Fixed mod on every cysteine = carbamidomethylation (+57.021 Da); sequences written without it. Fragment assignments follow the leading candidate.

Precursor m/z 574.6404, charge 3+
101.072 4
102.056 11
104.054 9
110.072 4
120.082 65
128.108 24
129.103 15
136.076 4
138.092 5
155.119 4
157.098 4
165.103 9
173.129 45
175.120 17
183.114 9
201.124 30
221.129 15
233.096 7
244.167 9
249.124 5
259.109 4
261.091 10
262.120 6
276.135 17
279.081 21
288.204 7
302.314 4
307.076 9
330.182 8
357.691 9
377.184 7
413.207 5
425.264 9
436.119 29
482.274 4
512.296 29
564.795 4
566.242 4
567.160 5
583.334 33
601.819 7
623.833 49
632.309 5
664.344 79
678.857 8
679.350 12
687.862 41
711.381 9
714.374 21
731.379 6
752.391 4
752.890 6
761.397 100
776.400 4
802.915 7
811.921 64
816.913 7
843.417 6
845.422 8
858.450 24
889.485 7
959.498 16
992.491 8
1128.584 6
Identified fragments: imm(Q) at 101.072, imm(F) at 120.082, imm(Y) at 136.076, a2 at 173.129, y1 at 175.120, b2-H2O at 183.114, b2 at 201.124, int(TF-CO) at 221.129, int(TF) at 249.124, int(FQ) at 276.135, b3-H2O at 330.182, int(TFQ) at 377.184, int(PLRD) at 482.274, y9-NH3²⁺ at 564.795, y10²⁺ at 623.833, y5 at 664.344, y11-H2O²⁺ at 678.857, y11-NH3²⁺ at 679.350, y11²⁺ at 687.862, y12-H2O²⁺ at 752.391, y12-NH3²⁺ at 752.890, y12²⁺ at 761.397, y13-H2O²⁺ at 802.915, y13²⁺ at 811.921, y9-NH3 at 1128.584
Leading candidate: VTFQTPLRDPQTYR, probability 90%
Modified residues: none | Elemental formula: C77H120N22O23 | Precursor error: +5.6 ppm | Cleavages seen: 6 of 13 | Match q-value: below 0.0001 | Taxon: Bos taurus | Observed mass: 1720.899 Da

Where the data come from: Organism of origin: Bos taurus. Recorded for this sample: material: in vitro matured oocytes (pool of 200). The proteins were cleaved with trypsin. MS used: Q Exactive.